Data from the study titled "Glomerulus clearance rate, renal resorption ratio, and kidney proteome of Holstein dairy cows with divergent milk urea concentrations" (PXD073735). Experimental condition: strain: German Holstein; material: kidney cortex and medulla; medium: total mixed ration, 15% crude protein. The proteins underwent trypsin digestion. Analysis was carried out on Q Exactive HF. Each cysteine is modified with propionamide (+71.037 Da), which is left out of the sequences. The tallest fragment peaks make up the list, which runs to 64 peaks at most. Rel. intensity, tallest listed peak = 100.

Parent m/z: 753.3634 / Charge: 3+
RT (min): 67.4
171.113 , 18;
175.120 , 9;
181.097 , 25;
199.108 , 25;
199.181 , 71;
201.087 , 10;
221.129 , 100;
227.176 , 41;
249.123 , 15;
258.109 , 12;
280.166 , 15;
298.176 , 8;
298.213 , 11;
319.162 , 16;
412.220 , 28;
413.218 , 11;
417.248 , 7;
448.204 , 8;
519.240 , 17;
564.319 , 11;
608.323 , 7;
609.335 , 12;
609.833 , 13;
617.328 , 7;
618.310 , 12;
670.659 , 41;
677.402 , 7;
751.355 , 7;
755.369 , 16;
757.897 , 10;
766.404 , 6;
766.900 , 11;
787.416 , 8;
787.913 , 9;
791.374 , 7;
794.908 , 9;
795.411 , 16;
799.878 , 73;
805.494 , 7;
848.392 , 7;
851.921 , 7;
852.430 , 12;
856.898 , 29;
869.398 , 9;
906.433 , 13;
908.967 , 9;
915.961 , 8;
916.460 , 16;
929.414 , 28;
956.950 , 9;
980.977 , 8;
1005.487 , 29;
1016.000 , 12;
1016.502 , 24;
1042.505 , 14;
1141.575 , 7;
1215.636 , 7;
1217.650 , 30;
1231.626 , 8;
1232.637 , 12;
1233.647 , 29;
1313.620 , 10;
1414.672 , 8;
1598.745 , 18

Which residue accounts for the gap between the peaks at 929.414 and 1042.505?
The step is 113.091; leucine or isoleucine (L/I) has residue mass 113.084 and matches it.

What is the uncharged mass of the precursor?
The neutral mass is 2257.068 Da, from (m/z − 1.00728) × 3.

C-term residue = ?
It is lysine (K).

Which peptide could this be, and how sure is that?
{"TFPTVNPSTGDVICHVAEGDK": 0.99}

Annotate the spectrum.
171.113,internal VA
181.097,internal PT-H2O
199.108,internal PT
201.087,internal AE
221.129,a2+
249.123,b2+
258.109,internal AEG
280.166,internal PTV-H2O
298.176,internal PTV
319.162,y3+
412.220,internal PTVN
448.204,y4+
519.240,y5+
618.310,y6+
670.659,y19+++
751.355,y14++
755.369,y7+
791.374,y15-NH3++
799.878,y15++
848.392,y16-NH3++
856.898,y16++
906.433,y17++
929.414,y8+
956.950,y18++
1005.487,y19++
1042.505,y9+
1141.575,y10+
1313.620,y12+
1414.672,y13+
1598.745,y15+